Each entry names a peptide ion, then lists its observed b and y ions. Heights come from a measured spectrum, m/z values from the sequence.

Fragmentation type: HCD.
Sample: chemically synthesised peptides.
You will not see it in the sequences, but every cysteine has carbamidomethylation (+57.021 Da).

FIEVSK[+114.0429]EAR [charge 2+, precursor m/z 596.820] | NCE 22
175.119/60 [y1]
246.156/70 [y2]
261.160/450 [b2]
375.199/50 [y3]
390.202/320 [b3]
466.743/250 [y7 2+]
489.271/130 [b4]
523.285/120 [y8 2+]
576.303/40 [b5]
617.337/120 [y4]
704.369/480 [y5]
803.437/390 [y6]
818.441/40 [b6]
932.480/999 [y7]
947.483/50 [b7]
1018.520/60 [b8]

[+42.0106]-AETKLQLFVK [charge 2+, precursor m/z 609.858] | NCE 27
147.113/549 [y1]
243.098/270 [b2]
246.181/430 [y2]
344.145/270 [b3]
357.195/30 [b6 2+]
393.250/270 [y3]
413.737/70 [b7 2+]
438.289/150 [y7 2+]
472.240/80 [b4]
487.271/60 [b8 2+]
488.813/999 [y8 2+]
506.334/180 [y4]
553.334/340 [y9 2+]
585.324/170 [b5]
634.392/320 [y5]
713.383/170 [b6]
747.476/839 [y6]
826.467/280 [b7]
875.571/310 [y7]
973.535/250 [b8]
976.619/240 [y8]
1072.604/190 [b9]
1105.662/50 [y9]

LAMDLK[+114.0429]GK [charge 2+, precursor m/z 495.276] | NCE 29
147.113/180 [y1]
185.128/490 [b2]
204.134/100 [y2]
403.215/110 [y6 2+]
431.196/60 [b4]
446.272/250 [y3]
559.356/240 [y4]
674.383/579 [y5]
805.424/999 [y6]
843.439/20 [b7]
876.461/559 [y7]

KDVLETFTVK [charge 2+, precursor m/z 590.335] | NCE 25
147.113/300 [y1]
244.129/230 [b2]
246.181/110 [y2]
298.176/10 [y5 2+]
343.198/190 [b3]
347.229/80 [y3]
456.282/130 [b4]
467.748/30 [b8 2+]
494.297/60 [y4]
517.282/10 [b9 2+]
585.324/110 [b5]
595.345/220 [y5]
686.372/40 [b6]
724.388/340 [y6]
833.440/60 [b7]
837.472/470 [y7]
934.488/160 [b8]
936.540/509 [y8]
1033.556/220 [b9]
1051.567/999 [y9]

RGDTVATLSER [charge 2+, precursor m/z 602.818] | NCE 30
175.119/859 [y1]
329.157/999 [b3]
430.204/100 [b4]
529.273/40 [b5]
600.310/180 [b6]
605.325/50 [y5]
676.362/170 [y6]
701.358/190 [b7]
775.431/140 [y7]
814.442/290 [b8]
876.479/889 [y8]
901.474/160 [b9]
991.505/40 [y9]
1030.516/659 [b10]
1048.527/410 [y10]

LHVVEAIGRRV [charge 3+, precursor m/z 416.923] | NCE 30
118.086/10 [y1]
251.150/250 [b2]
350.219/20 [b3]
400.741/60 [y7 2+]
450.275/390 [y8 2+]
499.809/999 [y9 2+]
568.338/240 [y10 2+]

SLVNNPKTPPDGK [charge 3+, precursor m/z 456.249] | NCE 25
201.123/120 [b2]
204.134/70 [y2]
420.235/10 [y8 2+]
477.256/30 [y9 2+]
513.267/40 [y5]
534.278/150 [y10 2+]
583.812/999 [y11 2+]
614.314/20 [y6]
640.354/50 [y12 2+]
839.462/40 [y8]

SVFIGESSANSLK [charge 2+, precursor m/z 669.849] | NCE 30
147.113/150 [y1]
187.108/320 [b2]
260.197/20 [y2]
310.174/40 [y6 2+]
334.176/500 [b3]
347.229/30 [y3]
461.272/30 [y4]
503.264/30 [y10 2+]
532.309/40 [y5]
576.798/40 [y11 2+]
619.341/100 [y6]
706.373/190 [y7]
835.416/120 [y8]
892.437/999 [y9]
1005.521/240 [y10]
1152.589/170 [y11]